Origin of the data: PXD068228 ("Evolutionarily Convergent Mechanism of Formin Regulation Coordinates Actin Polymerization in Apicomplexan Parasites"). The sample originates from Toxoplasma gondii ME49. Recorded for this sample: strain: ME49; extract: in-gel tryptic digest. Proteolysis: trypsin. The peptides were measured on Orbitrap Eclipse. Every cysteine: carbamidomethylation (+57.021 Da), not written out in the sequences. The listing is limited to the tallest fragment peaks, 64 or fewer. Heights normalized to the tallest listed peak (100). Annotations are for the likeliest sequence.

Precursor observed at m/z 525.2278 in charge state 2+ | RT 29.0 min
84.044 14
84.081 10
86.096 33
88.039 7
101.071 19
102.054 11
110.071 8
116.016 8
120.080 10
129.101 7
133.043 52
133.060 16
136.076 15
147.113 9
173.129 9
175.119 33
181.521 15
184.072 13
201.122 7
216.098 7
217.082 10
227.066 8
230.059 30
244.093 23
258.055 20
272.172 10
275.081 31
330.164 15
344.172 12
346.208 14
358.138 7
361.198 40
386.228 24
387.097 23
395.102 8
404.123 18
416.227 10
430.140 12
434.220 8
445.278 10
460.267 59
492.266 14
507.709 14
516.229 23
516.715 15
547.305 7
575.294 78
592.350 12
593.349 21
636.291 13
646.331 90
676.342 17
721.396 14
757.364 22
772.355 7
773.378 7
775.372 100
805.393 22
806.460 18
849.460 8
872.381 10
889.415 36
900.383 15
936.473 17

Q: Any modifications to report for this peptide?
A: Modifications to report: none.

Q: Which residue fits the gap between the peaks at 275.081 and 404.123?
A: The observed gap, 129.042, agrees with the residue mass of glutamate (E), 129.043.

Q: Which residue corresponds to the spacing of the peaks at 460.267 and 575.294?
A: They sit 115.027 apart, and that matches aspartate (D) (residue mass 115.027).

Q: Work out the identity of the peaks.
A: 175.119 [y1+], 361.198 [y2+], 460.267 [y3+], 575.294 [y4+], 646.331 [y5+], 775.372 [y6+], 889.415 [y7+], 275.081 [b2+], 404.123 [b3+], 344.172 [y2-NH3+], 757.364 [y6-H2O+], 872.381 [y7-NH3+], 258.055 [b2-NH3+], 387.097 [b3-NH3+], 133.043 [a1+], 516.715 [prec-NH3++], 216.098 [NE-CO internal], 244.093 [NE internal], 84.044 [imm(E-H2O)], 88.039 [imm(D)], 102.054 [imm(E)]

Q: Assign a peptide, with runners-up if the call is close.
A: CNEADVWR (99%)

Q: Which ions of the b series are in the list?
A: b2 and b3.

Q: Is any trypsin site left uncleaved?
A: No, none.

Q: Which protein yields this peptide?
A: Clathrin heavy chain (TGME49_290950, S8G8J0), residues 1139 to 1146.